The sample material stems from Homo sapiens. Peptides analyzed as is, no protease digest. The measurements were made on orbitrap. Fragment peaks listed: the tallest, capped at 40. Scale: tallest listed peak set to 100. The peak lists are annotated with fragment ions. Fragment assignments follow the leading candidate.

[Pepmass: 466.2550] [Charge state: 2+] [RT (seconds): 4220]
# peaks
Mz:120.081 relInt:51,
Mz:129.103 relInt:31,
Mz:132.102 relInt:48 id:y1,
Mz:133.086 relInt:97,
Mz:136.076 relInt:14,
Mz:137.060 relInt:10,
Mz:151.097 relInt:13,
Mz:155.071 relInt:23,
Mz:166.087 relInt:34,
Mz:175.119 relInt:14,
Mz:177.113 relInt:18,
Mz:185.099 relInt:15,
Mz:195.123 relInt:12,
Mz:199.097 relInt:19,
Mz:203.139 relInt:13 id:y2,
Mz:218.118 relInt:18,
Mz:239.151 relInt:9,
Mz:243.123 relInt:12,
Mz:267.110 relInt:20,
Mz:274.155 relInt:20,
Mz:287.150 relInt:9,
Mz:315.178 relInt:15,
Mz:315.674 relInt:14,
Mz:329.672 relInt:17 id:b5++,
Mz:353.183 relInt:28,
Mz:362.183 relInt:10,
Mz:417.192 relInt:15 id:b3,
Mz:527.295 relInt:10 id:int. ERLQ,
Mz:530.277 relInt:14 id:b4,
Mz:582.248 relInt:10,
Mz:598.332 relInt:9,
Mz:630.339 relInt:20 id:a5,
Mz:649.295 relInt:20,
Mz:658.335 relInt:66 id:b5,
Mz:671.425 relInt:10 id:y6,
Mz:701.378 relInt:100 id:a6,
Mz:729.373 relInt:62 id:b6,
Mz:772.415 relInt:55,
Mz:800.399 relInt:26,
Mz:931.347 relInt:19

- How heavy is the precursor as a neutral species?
  The m/z less the proton mass (1.00728), all multiplied by 2, is 930.495 Da.

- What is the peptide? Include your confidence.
  MERLQAAL (confidence 99%)

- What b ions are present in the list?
  b3, b4, b5 and b6.

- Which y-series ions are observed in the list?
  y1, y2 and y6.